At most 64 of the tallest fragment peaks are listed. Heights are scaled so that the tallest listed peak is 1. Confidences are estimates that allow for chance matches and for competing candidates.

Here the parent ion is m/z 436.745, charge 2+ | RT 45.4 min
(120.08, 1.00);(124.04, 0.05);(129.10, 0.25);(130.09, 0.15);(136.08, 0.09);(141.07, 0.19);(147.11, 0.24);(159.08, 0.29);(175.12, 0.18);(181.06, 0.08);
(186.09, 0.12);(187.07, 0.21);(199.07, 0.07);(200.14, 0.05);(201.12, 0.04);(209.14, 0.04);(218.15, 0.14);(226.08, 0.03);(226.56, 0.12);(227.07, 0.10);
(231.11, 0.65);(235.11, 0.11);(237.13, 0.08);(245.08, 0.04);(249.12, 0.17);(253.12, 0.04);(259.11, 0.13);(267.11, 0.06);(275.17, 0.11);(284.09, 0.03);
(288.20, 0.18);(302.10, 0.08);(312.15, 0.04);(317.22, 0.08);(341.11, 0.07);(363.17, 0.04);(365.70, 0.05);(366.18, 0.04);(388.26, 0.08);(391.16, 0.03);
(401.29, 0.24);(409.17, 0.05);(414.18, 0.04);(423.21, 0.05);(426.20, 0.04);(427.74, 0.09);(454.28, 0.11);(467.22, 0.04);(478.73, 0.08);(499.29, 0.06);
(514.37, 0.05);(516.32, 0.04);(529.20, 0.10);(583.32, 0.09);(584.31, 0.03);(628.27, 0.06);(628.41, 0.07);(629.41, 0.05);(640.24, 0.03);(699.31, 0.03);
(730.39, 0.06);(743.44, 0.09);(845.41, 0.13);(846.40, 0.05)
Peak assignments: 401.29 -> y3, 288.20 -> y2, 175.12 -> y1, 227.07 -> b2-H2O, 427.74 -> precursor-H2O^2, 743.44 -> y6, 341.11 -> b3-H2O, 628.41 -> y5, 514.37 -> y4, 245.08 -> b2
Candidate: EDNILLR
Certainty: 99%
Calculated mass: 871.4763 Da | Intensity explained: 15% | From protein: Iron only hydrogenase large subunit (Ferpe_0857, H9UBS8) | Organism: Fervidobacterium pennivorans | Precursor neutral mass: 871.475 Da
Probable co-eluting peptide: EFGEDFEHVAK, 3+, precursor 436.53. Ions: 147.11 -> y1, 218.15 -> y2, 317.22 -> y3, 454.28 -> y4, 583.32 -> y5, 730.39 -> y6, 845.41 -> y7

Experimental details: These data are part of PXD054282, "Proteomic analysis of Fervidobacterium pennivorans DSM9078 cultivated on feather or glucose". The origin of the sample is Fervidobacterium pennivorans DSM 9078. Recorded for this sample: strain: DSM 9078; genome: CP003260. Cleavage enzyme: trypsin. Measurements were performed with Orbitrap Exploris 480 as the instrument.